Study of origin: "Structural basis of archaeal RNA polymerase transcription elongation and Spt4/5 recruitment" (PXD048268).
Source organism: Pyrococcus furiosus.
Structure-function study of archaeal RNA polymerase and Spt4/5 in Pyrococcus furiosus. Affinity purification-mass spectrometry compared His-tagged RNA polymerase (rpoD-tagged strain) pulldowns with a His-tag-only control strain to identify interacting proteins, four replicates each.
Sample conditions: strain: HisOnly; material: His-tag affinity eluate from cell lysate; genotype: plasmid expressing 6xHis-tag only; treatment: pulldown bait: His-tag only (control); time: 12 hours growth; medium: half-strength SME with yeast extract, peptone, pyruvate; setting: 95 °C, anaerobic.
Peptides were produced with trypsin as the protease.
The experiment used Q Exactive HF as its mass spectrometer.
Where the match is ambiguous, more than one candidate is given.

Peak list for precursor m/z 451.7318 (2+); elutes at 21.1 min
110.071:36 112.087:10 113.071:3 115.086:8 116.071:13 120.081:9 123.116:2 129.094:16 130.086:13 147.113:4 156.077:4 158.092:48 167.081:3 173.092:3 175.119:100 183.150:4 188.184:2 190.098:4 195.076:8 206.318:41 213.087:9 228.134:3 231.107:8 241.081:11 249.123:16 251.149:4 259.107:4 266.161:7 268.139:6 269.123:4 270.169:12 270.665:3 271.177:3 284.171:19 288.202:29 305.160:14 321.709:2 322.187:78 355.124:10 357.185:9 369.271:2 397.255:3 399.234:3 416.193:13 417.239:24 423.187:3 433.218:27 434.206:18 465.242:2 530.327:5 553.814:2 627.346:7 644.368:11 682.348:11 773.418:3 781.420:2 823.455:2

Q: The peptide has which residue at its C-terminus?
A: Arginine, i.e. R.

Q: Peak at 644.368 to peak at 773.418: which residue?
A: The residue matching the gap of 129.050 is glutamate (E), residue mass 129.043.

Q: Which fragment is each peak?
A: 175.12 is y1 +R; 288.20 is y2 +L; 417.24 is y3 +E; 530.33 is y4 +L; 644.37 is y5 +N; 773.42 is y6 +E; 158.09 is y1-NH3; 271.18 is y2-NH3; 399.23 is y3-H2O; 627.35 is y5-NH3; 241.08 is b2-H2O; 355.12 is b3-H2O; 112.09 is imm(R-NH3)

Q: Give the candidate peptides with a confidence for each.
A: EENLELR
Estimated probability: 99%

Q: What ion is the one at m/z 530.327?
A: The signal at m/z 530.327 is annotated y4: the last 4 residues (LELR), charge 1+.

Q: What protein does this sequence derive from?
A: Toprim domain-containing protein (PF1867, Q8TZW0), residues 174 to 180.

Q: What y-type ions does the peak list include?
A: y1, y2, y3, y4, y5 and y6.

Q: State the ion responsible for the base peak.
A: The peak at m/z 175.119 comes from y1, that is, the last residue (R), charge 1+.